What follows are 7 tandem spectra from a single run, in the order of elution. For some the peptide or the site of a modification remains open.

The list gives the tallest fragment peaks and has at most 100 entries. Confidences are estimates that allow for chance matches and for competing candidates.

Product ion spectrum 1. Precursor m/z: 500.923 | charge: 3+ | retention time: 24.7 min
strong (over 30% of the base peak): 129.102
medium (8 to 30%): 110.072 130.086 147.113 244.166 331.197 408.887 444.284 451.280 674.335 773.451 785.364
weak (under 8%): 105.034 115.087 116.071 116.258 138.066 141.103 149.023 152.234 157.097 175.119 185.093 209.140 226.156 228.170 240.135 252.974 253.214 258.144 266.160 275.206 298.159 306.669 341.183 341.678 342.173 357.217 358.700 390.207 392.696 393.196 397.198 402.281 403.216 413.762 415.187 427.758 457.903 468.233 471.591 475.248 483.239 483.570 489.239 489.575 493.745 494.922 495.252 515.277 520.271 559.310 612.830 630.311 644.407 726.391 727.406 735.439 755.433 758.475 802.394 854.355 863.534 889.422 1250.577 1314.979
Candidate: KKEEPSQN[+0.9840]DISPK [confident, 99%]
Bond coverage: 10 of 12
Assigned peaks: b2(2+) at 129.102, y1-NH3 at 130.086, y1 at 147.113, y3-H2O(2+) at 157.097, int PS at 185.093, y2-H2O at 226.156, y2 at 244.166, b4(2+) at 258.144, b5-NH3(2+) at 298.159, b5(2+) at 306.669, y3 at 331.197, b6-H2O(2+) at 341.183, b6-NH3(2+) at 341.678, y7-H2O(2+) at 392.696, y4 at 444.284, y9(2+) at 493.745, p-H2O(3+) at 494.922, p-NH3(3+) at 495.252, b4 at 515.277, y5 at 559.310, y6 at 674.335, y7-NH3 at 785.364, y7 at 802.394, y8 at 889.422

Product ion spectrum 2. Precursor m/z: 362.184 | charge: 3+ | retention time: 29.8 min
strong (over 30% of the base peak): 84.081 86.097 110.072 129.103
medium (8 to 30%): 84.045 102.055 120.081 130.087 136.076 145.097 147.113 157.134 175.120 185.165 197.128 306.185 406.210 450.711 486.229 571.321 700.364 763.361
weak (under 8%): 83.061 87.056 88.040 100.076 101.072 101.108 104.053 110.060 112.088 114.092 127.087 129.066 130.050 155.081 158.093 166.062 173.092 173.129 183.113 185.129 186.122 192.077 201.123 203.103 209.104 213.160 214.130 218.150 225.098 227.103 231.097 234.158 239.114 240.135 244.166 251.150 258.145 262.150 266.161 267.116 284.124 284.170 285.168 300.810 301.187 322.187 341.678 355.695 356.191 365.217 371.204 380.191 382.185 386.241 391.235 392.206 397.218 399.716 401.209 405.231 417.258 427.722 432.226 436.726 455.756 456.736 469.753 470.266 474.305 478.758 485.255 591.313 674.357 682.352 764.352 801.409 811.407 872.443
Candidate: ATTHEIMGPK [likely, 80%]
Assigned peaks: immonium E-H2O at 84.045, immonium K-NH3 at 84.081, immonium L/I at 86.097, immonium K at 101.108, immonium E at 102.055, immonium M at 104.053, immonium H at 110.072, y1-H2O at 129.103, y1-NH3 at 130.087, a2 at 145.097, y1 at 147.113, b2-H2O at 155.081, b2 at 173.092, y2 at 244.166, y3 at 301.187, int HEI at 380.191, y7(2+) at 406.210, y4 at 432.226, y8(2+) at 456.736, y6 at 674.357, y7 at 811.407

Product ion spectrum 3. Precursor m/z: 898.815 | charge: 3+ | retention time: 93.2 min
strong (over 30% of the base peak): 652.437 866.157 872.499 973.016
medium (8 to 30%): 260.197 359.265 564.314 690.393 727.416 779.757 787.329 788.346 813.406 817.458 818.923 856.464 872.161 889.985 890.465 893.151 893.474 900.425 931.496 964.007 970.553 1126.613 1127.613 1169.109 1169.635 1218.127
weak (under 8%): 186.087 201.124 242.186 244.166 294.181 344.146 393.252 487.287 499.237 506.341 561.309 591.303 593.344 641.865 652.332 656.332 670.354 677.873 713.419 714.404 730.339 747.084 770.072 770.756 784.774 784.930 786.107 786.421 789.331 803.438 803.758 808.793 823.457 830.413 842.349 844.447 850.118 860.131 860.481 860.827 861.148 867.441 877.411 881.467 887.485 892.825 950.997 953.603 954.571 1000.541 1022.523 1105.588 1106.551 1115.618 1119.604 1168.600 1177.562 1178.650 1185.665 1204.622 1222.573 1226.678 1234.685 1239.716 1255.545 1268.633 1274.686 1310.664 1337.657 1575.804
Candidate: SNGREQDLPLAEAVRPKT[+79.9663]PPVVIK [probable, 90%]
Bond coverage: 11 of 23
Assigned peaks: y2-H2O at 242.186, y2 at 260.197, int PPV at 294.181, y3 at 359.265, int PPVV at 393.252, b9(2+) at 499.237, b11(2+) at 591.303, y6 at 652.437, b7 at 787.329, b15(2+) at 818.923, p-H3PO4(3+) at 866.157, b16(2+) at 867.441, p-H2O(3+) at 892.825, p-NH3(3+) at 893.151, b8 at 900.425, b17(2+) at 931.496, y17(2+) at 954.571, b18-H3PO4(2+) at 973.016, b21-H3PO4(2+) at 1119.604, b21(2+) at 1168.600, b22(2+) at 1218.127, b23(2+) at 1274.686

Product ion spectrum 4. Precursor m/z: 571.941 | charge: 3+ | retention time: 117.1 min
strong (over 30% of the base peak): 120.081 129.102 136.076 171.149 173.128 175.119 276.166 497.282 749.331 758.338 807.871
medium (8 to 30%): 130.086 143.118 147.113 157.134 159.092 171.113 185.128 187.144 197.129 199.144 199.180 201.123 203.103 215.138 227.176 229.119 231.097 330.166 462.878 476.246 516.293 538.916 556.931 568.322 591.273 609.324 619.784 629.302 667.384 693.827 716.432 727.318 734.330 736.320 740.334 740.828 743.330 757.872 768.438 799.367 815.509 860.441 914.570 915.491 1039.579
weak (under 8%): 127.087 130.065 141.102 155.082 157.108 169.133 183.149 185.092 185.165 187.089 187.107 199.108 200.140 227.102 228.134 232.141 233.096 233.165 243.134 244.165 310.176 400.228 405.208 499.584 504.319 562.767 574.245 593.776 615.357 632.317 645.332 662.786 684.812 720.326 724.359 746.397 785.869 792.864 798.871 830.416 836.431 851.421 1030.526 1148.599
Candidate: VVEEAPSIFLDAETR, carrying a potassium ion in place of a proton (+37.956 Da) at an undetermined site [probable, 90%]
Assigned peaks: immonium F at 120.081, y1-H2O at 157.108, a2 at 171.149, y1 at 175.119, b2 at 199.144, y2 at 276.166, b3-H2O at 310.176, y3 at 405.208, y12(3+) at 462.878, y4 at 476.246, y14(3+) at 538.916, y5-NH3 at 574.245, y5 at 591.273, y12-H2O(2+) at 684.812, y12(2+) at 693.827, y13-H2O(2+) at 749.331, y13(2+) at 758.338, y14-H2O(2+) at 798.871, y14-NH3(2+) at 799.367, y14(2+) at 807.871, y7 at 851.421, y10 at 1148.599

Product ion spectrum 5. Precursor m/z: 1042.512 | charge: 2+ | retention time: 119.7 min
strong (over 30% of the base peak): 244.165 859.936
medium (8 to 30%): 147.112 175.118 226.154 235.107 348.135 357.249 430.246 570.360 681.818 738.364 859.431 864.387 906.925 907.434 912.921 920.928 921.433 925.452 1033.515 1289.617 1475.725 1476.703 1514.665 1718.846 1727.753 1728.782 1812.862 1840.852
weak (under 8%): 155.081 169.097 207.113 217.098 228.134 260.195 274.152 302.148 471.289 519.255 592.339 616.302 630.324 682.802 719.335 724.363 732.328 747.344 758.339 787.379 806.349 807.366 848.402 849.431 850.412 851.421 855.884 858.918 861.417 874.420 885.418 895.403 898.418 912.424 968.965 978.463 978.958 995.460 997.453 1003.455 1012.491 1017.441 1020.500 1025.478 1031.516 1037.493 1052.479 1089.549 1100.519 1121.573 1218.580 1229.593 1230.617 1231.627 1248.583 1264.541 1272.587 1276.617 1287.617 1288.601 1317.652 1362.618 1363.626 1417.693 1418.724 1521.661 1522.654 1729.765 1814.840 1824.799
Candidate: FSMPGFKAEGPEVDVNLPK + a sodium ion in place of a proton (+21.982 Da) (site open) [probable, 90%]
Assigned peaks: y1 at 147.112, int PG at 155.081, a2 at 207.113, b2-H2O at 217.098, y2-H2O at 226.154, int NL at 228.134, b2 at 235.107, y2 at 244.165, int PGF at 302.148, b3-H2O at 348.135, y3 at 357.249, int PGFK at 430.246, y4 at 471.289, y5 at 570.360, int PGFKAE at 630.324, b15(2+) at 807.366, b8-H2O at 848.402, y16-NH3(2+) at 851.421, b16-NH3(2+) at 855.884, y16(2+) at 859.936, b16(2+) at 864.387, b17-NH3(2+) at 912.424, b17(2+) at 920.928, b17(2+) M+1 at 921.433, y17(2+) at 925.452, y18(2+) at 968.965, b9 at 995.460, p-H2O(2+) at 1033.515, b10 at 1052.479, y10 at 1089.549, y11 at 1218.580, y12-NH3 at 1272.587, y12 at 1289.617, b14 at 1514.665, y16 at 1718.846, b16 at 1727.753, a17 at 1812.862, b17 at 1840.852

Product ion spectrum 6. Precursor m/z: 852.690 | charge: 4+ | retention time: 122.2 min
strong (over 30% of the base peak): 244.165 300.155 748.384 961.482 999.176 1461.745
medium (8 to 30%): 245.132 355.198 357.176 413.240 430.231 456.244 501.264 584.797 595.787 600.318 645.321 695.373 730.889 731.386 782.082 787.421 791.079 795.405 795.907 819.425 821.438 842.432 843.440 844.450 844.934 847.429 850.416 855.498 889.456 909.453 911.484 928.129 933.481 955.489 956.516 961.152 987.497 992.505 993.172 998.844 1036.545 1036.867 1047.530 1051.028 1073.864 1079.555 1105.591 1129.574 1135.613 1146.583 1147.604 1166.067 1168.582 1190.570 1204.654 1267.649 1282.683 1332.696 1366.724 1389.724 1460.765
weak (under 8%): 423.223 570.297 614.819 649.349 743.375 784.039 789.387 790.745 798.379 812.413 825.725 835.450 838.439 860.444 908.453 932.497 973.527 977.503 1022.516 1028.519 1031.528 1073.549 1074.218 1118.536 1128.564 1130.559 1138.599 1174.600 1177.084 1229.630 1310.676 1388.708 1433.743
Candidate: GIEILTDM[+15.9949]SRPVELSDRETLLNSATTSLNSK selected as M+1 [unlikely, 30%] / GIEILTDM[+15.9949]SRPVELSDR[+0.9840]ETLLNSATTSLNSK [unlikely, 10%]
Assigned peaks, assuming the first: b3 at 300.155, b4 at 413.240, y6 at 649.349, y14-H2O(2+) at 730.889, y14-NH3(2+) at 731.386, y8 at 821.438, y9 at 908.453, y9 M+1 at 909.453, y26(3+) at 961.152, y26(3+) M+1 at 961.482, y27(3+) at 998.844, y27(3+) M+1 at 999.176, y10 at 1022.516, y19-NH3(2+) at 1031.528, y28(3+) at 1036.545, y29(3+) at 1079.555, y21-NH3(2+) at 1129.574, y11 at 1135.613, b11 at 1229.630, b12-H2O at 1310.676, y13-NH3 at 1332.696, y14-H2O at 1460.765, y14-NH3 at 1461.745

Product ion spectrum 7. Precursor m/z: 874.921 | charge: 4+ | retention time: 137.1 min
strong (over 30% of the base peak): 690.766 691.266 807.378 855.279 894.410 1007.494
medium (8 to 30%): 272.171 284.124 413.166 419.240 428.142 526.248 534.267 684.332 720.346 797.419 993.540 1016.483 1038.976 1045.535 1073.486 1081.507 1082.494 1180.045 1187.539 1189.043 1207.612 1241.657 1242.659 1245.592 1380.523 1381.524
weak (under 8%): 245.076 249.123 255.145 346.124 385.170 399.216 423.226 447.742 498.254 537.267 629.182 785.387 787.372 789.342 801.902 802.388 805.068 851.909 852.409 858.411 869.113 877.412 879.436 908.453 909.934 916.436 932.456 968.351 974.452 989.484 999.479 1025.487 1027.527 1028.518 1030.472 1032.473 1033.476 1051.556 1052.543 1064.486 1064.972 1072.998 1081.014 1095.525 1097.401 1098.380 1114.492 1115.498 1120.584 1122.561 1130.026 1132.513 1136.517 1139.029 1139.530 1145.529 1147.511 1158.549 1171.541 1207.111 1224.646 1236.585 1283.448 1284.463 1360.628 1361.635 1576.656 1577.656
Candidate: VNPN[+0.9840]GHTYTFIDKVDLTDEESLLSSWDFPR [likely, 75%] / VN[+0.9840]PNGHTYTFIDKVDLTDEESLLSSWDFPR [unlikely, 20%]
Assigned peaks, assuming the first: y2-NH3 at 255.145, y2 at 272.171, int TDE at 346.124, y3 at 419.240, y4 at 534.267, y5 at 720.346, b14-H2O(2+) at 785.387, y6 at 807.378, b15(2+) at 851.909, b15(2+) M+1 at 852.409, y7 at 894.410, b16(2+) at 908.453, y8-H2O at 989.484, y8 at 1007.494, b18(2+) at 1016.483, b19(2+) at 1081.014, b19(2+) M+1 at 1081.507, b10-H2O at 1114.492, b10-H2O M+1 at 1115.498, y9 at 1120.584, b10 at 1132.513, b20-H2O(2+) at 1136.517, b20(2+) at 1145.529, b21-H2O(2+) at 1180.045, b21(2+) at 1189.043, y10 at 1207.612, b22-H2O(2+) at 1236.585, b11 at 1245.592, b12 at 1360.628, b12 M+1 at 1361.635

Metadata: The study covers Homo sapiens and Mus musculus. Proteolysis: trypsin. Instrument of acquisition: Q Exactive.